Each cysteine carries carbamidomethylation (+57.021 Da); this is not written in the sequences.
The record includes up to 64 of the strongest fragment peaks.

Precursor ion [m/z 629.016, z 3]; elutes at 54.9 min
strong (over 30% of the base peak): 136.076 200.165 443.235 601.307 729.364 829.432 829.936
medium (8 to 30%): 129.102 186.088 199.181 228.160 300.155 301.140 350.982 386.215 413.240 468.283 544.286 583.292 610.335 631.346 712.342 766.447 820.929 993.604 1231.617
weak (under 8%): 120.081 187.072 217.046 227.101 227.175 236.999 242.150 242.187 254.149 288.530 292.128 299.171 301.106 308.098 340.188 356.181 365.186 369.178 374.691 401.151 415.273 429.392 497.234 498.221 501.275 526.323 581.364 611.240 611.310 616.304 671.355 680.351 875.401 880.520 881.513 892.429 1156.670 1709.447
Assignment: LIGQ(+0.98)IKPELYQGTGPGGR (almost certain, 99%)
Mods: deamidation on Q4
Formula: C84H137N23O26
Calculated monoisotopic mass: 1884.0105 Da
Intensity explained: 66%
Taxon: Homo sapiens
Measured neutral mass: 1884.026 Da
Order taken from the database: G3-Q4, P7-E8, P15-R18
Identified fragments: y7 = 601.307 | Y immonium = 136.076 | y8 = 729.364 | y16++ = 829.936 | y5 = 443.235 | int QG = 186.088 | y6 = 544.286 | b9 = 993.604 | y12 = 1231.617 | a2 = 199.181 | y16-H2O++ = 820.929 | y7-H2O = 583.292 | y4 = 386.215 | int IGQ(+0.98) = 300.155 | int Q(+0.98)IKP = 468.283 | y8-NH3 = 712.342 | b4 = 413.240 | y8-H2O++ = 356.181 | b2 = 227.175 | b8 = 880.520 | y13++ = 680.351 | y13-H2O++ = 671.355 | y12++ = 616.304 | int GQ(+0.98) = 187.072 | y9 = 892.429 | y9-NH3 = 875.401 | b5 = 526.323 | int YQ = 292.128 | b10 = 1156.670 | int PEL = 340.188 | int IK = 242.187 | y8++ = 365.186 | int PE = 227.101

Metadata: Species: Homo sapiens. For digestion, trypsin was used. The fragments were produced by HCD.